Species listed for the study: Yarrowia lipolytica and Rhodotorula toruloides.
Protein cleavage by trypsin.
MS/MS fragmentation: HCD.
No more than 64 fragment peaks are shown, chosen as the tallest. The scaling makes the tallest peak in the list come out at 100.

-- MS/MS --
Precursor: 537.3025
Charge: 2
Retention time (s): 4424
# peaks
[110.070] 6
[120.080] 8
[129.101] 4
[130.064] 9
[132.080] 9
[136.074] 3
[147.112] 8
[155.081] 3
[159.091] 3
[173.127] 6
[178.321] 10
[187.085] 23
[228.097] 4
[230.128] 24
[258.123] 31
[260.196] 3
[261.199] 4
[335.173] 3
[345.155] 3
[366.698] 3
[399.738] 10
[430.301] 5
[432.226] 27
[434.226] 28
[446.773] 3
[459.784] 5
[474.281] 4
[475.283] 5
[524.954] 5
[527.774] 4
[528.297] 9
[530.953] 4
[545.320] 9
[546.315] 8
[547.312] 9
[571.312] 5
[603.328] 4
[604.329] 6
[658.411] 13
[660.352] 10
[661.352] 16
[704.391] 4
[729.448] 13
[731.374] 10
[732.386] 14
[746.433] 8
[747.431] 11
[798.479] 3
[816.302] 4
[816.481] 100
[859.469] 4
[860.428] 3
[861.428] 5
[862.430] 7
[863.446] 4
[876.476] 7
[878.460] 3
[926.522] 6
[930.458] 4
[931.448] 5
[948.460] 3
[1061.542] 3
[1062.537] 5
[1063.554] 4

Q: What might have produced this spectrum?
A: AWSALDALVK
Reliability: 0.99

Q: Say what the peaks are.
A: 129.101 y1-H2O+ | 147.112 y1+ | 159.091 W immonium | 230.128 a2+ | 258.123 b2+ | 345.155 b3+ | 399.738 y8-H2O++ | 430.301 y4+ | 528.297 prec-H2O++ | 658.411 y6+ | 729.448 y7+ | 816.481 y8+

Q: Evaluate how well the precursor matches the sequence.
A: Theoretical m/z 537.3031; mass error -1.2 ppm.

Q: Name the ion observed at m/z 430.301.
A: m/z 430.301 is y4+: the last 4 residues (ALVK), charge 1+.

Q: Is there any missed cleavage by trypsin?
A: Zero missed sites.